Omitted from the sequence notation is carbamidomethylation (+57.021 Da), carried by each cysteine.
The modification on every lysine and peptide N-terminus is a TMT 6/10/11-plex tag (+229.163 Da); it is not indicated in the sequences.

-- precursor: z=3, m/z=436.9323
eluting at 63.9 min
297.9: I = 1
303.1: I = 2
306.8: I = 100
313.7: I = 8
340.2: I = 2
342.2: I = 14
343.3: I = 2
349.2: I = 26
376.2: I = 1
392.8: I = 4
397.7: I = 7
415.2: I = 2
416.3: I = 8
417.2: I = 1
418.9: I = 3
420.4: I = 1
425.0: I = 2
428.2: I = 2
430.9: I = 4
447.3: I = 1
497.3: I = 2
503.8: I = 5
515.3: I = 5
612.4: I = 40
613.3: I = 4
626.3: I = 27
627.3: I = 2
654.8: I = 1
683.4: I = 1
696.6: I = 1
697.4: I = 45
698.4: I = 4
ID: LPGEAPVIQR (0.99)
Precursor error: -1.0 ppm; Explained intensity: 90%; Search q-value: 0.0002; Protein match: Golgi-specific brefeldin A-resistance guanine nucleotide exchange factor 1 (GBF1, Q92538); Precursor neutral mass: 1307.775 Da; Stretches of unproven order: L1-E4, Q9-R10
Peak identities: 303.1 y2, 416.3 y3, 515.3 y4, 612.4 y5, 306.8 y5^2, 683.4 y6, 342.2 y6^2, 626.3 b4, 313.7 b4^2, 697.4 b5, 349.2 b5^2, 503.8 b8^2, 430.9 precursor-H2O^3, 417.2 y3 13C, 613.3 y5 13C, 627.3 b4 13C, 698.4 b5 13C

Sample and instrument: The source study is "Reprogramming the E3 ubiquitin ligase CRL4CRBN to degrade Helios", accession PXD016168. Sample from Homo sapiens. The sample: run type: fraction series; strain: Jurkat; material: cells; health: T-cell acute lymphoblastic leukemia cell line; time: 4 hours; tmt channels: vehicle (DMSO) x3, ALV1 1 µM, ALV2 1 µM; fraction: 1. Enzyme used for proteolysis: trypsin. Which instrument and fragmentation? Orbitrap Fusion Lumos and CID. Low-resolution MS/MS; allow 0.5 m/z on fragment masses.